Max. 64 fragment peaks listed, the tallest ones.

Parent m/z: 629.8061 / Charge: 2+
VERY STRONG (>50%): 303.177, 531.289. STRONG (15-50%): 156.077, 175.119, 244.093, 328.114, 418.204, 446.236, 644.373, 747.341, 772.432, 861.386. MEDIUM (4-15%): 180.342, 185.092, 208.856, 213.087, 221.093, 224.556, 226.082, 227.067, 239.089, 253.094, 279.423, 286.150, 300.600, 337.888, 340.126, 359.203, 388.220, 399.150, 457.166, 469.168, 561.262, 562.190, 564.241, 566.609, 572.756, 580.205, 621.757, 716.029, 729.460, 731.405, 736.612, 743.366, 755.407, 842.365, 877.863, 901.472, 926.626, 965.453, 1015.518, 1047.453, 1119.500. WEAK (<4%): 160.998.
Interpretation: ENNEQLLDQR [confident, 99%]
Modifications: none
Elemental formula: C50H83N17O21
Theoretical neutral mass: 1257.5949 Da
Intensity explained: 50%
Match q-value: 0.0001
Protein's organism: Mus musculus
Observed mass: 1257.598 Da
Order not shown by the fragments: E1-N2
Peak identities:
- y1, 175.119
- y2, 303.177
- y3, 418.204
- y4, 531.289
- y5, 644.373
- y6, 772.432
- y7, 901.472
- y8, 1015.518
- b2, 244.093
- y2-NH3, 286.150
- y6-NH3, 755.407
- b2-H2O, 226.082
- b2-NH3, 227.067
- b3-H2O, 340.126
- b4-H2O, 469.168

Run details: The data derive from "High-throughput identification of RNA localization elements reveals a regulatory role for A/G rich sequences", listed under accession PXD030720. The specimen is from Mus musculus. Sample details: material: RNA pull-down eluate from differentiated neuronal cell lysate; extract: desthiobiotinylated RNA affinity purification. The proteins were cleaved with trypsin. Which instrument? Q Exactive HF. Charge deconvolution was applied to those fragments whose charge was readable.